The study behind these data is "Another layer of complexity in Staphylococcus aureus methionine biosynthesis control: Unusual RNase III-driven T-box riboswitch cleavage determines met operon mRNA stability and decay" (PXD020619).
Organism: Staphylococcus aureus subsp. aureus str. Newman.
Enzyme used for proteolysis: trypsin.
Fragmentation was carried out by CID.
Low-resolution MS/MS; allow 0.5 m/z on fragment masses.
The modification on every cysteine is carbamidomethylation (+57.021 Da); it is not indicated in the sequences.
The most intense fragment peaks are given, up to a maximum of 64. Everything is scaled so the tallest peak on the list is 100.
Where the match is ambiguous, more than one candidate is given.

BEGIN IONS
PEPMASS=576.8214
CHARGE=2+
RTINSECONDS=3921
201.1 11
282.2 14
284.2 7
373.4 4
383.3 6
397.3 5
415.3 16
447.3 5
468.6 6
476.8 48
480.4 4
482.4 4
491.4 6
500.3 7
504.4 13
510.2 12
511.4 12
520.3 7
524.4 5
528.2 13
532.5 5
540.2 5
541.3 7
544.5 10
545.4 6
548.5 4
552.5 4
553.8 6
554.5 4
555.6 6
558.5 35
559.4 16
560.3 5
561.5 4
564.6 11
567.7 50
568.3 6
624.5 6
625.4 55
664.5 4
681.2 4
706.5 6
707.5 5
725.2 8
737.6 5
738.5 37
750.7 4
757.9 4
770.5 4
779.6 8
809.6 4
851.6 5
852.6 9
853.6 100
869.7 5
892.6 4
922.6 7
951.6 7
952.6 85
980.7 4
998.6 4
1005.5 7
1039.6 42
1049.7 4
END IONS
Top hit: ISVDINQVEK[Label:13C(6)15N(2)] (0.99)
Modified residues: a heavy SILAC label on K10
Chemical formula: C43[13C]6H85N11[15N]2O18
Calculated monoisotopic mass: 1151.6278 Da
Explained intensity: 65%
Source protein: tRNA uridine(34) hydroxylase (trhO, A6QKH7)
Order taken from the database: none
Interpreted peaks: y2 (284.2), y3 (383.3), y4 (511.4), y5 (625.4), y6 (738.5), y7 (853.6), y8 (952.6), y8(2+) (476.8), y9 (1039.6), y9(2+) (520.3), b2 (201.1), b4 (415.3), b5 (528.2), b7 (770.5), b8 (869.7), b9 (998.6), b3-H2O (282.2), b4-H2O (397.3), b5-H2O (510.2), b8-NH3 (852.6), parent-H2O(2+) (567.7)